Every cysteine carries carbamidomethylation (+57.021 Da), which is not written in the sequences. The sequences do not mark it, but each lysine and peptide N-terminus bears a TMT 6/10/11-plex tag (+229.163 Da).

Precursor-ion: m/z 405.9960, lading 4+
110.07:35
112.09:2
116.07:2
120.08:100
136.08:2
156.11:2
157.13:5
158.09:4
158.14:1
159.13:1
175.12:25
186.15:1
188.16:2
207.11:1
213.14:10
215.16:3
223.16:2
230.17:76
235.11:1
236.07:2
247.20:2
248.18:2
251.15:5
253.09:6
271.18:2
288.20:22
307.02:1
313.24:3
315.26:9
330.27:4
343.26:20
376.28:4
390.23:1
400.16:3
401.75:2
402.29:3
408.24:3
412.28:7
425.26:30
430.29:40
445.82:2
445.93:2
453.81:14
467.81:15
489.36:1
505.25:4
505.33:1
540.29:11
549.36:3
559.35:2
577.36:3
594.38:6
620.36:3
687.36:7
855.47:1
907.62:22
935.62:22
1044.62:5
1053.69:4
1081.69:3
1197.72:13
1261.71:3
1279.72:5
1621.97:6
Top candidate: ISFKFDHLR (very high)
Modifications: only the fixed ones
Monoisotopic mass: 1619.9553 Da
Share of listed intensity explained: 77%
Organism: Homo sapiens
Neutral mass: 1619.955 Da
Stretches of unproven order: none
Fragment assignments: [(175.12, "y1"), (288.20, "y2"), (425.26, "y3"), (213.14, "y3++"), (540.29, "y4"), (687.36, "y5"), (1044.62, "y6"), (343.26, "b1"), (430.29, "b2"), (577.36, "b3"), (467.81, "b4++"), (1081.69, "b5"), (158.09, "y1-NH3"), (271.18, "y2-NH3"), (408.24, "y3-NH3"), (412.28, "b2-H2O"), (559.35, "b3-H2O"), (315.26, "a1"), (402.29, "a2"), (549.36, "a3"), (1053.69, "a5"), (401.75, "precursor-NH3++++"), (207.11, "SF-CO internal"), (223.16, "HL-CO internal"), (235.11, "SF internal"), (251.15, "HL internal"), (253.09, "DH internal"), (400.16, "FDH internal"), (505.33, "FK internal"), (620.36, "KFD internal"), (110.07, "immonium H"), (112.09, "immonium R-NH3"), (120.08, "immonium F"), (230.17, "whole tag")]

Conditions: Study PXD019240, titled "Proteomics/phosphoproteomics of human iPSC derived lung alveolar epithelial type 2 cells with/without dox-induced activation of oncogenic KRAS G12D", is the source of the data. Source organism: Homo sapiens. Sample conditions: strain: iPSC line with NKX2-1 GFP and SFTPC tdTomato reporters; material: iPSC-derived alveolar epithelial type 2 cells; genotype: doxycycline-inducible KRAS G12D in AAVS1; extract: whole proteome; tmt mix: doxycycline vs vehicle. Digestion enzyme: trypsin. The peptides were measured on Q Exactive HF-X. Where isotope peaks gave a fragment's charge, it was converted to its singly charged m/z.